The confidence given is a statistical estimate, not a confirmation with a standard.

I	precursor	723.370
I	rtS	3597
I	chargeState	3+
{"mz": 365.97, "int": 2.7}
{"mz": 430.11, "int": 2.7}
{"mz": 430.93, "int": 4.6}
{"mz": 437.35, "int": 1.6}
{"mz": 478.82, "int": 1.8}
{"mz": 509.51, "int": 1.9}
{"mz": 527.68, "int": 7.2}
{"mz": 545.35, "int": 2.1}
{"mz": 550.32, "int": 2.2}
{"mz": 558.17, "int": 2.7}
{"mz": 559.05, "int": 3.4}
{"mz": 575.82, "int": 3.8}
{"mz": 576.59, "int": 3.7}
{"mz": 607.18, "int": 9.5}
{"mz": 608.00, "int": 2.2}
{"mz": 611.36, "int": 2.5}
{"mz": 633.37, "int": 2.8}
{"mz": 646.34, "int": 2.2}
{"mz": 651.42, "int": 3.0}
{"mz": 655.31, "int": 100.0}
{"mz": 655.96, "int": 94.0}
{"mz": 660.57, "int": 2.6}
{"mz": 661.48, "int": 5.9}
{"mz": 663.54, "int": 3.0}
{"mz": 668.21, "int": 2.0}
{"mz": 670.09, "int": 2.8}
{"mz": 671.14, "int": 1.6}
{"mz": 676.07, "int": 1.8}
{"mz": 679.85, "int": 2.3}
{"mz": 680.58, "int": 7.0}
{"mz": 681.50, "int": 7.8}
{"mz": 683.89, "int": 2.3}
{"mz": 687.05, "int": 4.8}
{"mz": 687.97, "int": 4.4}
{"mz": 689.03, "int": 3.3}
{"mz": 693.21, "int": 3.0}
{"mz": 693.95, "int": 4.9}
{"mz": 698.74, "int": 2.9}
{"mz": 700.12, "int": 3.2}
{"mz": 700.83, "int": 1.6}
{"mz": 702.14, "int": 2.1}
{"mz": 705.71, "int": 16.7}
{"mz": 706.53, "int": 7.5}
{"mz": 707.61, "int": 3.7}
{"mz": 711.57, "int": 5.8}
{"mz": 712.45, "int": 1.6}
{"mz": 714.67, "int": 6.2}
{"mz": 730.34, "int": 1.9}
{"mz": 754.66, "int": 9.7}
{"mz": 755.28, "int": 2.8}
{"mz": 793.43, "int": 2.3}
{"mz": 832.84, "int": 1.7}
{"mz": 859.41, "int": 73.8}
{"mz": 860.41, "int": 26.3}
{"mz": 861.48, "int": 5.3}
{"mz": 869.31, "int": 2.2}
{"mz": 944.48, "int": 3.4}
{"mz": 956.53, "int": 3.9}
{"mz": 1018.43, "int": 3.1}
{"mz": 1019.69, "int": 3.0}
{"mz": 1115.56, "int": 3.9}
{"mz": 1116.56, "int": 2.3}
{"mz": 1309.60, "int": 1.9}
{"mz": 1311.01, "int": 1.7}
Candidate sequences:
- GGR[+6.0201]PNEIEPPPPEMPPWQK[+6.0201] (confidence 90%)
PTMs: a heavy SILAC label on R3 and a heavy SILAC label on K19 | Bond coverage: 6 of 18 | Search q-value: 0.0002 | Order not fixed by the main ion series: G1-E8, P12-M14, P15-W17, Q18-K19
Fragment ions: 575.82 b11++ | 607.18 y10++ | 655.31 y11++ | 661.48 y5 | 754.66 b14++ | 859.41 b8 | 860.41 b8 isotope | 944.48 b17++ | 956.53 b9 | 1018.43 y8 | 1115.56 y9 | 1116.56 y9 isotope | 1309.60 y11

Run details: The sample analysed here came from Mus musculus. Cleaved with trypsin. MS instrument: LTQ Orbitrap. Low-resolution MS/MS; allow 0.5 m/z on fragment masses.